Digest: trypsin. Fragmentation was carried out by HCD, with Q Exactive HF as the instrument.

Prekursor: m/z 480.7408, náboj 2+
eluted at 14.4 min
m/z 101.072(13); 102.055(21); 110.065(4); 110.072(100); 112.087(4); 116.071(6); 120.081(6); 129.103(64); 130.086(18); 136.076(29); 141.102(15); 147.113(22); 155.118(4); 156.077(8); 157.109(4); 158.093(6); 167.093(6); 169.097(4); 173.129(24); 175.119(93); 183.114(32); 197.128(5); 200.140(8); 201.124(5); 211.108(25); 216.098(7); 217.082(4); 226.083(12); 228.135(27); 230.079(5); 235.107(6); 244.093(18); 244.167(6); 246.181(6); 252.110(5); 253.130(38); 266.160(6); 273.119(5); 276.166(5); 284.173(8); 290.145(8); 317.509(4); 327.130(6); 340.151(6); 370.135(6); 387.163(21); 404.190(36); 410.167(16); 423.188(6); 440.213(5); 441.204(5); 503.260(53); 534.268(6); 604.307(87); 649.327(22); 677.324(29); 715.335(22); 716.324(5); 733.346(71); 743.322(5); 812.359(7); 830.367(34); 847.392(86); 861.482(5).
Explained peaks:
- 175.119: y1
- 604.307: y5
- 847.392: y7
- 733.346: y6
- 503.260: y4
- 404.190: y3
- 830.367: y7-NH3
- 183.114: int. TV-H2O
- 228.135: b2
- 211.108: b2-NH3
- 173.129: int. TV-CO
- 715.335: y6-H2O
- 102.055: immonium E
- 387.163: y3-NH3
- 244.093: int. NE
- 226.083: int. NE-H2O
- 200.140: a2
- 290.145: y2
- 216.098: int. NE-CO
- 340.151: b3-NH3
- 158.093: y1-NH3
- 201.124: int. TV
- 230.079: int. ND
- 716.324: y6-NH3
- 440.213: b4-H2O
- 273.119: y2-NH3
- 157.109: y1-H2O
- 112.087: immonium R-NH3
Rank 1: INETVNDR [99%]
PTMs: none | Monoisotopic mass: 959.4672 Da | Precursor mass error: -0.2 ppm | Matched intensity: 59% | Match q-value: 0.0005 | Neutral mass: 959.467 Da